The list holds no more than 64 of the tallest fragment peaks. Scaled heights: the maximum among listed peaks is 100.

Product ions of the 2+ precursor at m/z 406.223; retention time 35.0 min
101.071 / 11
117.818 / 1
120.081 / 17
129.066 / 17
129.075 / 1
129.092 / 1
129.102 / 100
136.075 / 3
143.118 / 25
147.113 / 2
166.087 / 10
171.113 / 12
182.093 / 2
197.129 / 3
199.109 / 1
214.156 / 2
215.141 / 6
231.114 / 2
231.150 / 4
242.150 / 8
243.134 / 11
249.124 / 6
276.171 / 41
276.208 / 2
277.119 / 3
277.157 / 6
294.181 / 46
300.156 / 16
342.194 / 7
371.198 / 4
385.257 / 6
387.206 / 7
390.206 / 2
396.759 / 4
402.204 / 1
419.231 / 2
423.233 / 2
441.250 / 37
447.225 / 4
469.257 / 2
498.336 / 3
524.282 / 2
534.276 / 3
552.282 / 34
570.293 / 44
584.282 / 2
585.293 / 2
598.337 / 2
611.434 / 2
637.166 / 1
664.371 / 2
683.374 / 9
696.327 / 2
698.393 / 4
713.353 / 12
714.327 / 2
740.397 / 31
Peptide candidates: {"AGIEFKF": "secure"}
PTMs: none
Protein match: TonB-dependent receptor plug (Celly_0448, F0R9G1)
Residues: 1040-1046
Measured neutral mass: 810.431 Da
Stretches of unproven order: none
Assignments: y1 166.087 | y2 294.181 | y3 441.250 | y4 570.293 | y5 683.374 | y5 2+ 342.194 | y6 740.397 | b2 129.066 | b3 242.150 | y2-H2O 276.171 | y2-NH3 277.157 | y4-H2O 552.282 | a2 101.071 | a3 214.156 | int. GI-CO 143.118 | int. GI 171.113 | int. IE-CO 215.141 | int. IE 243.134 | int. EF-CO 249.124 | int. EF 277.119 | int. GIE 300.156 | int. IEF 390.206 | int. GIEF 447.225 | imm F 120.081

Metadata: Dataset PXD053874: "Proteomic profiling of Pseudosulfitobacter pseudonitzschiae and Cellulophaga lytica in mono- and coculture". Organisms in this study: Cellulophaga lytica and Pseudosulfitobacter pseudonitzschiae. Recorded for this sample: material: cells from agar colonies; medium: RMAR agar (1.2% agar). The digesting enzyme was trypsin. Instrument used: Orbitrap Exploris 480. Fragmentation used: HCD.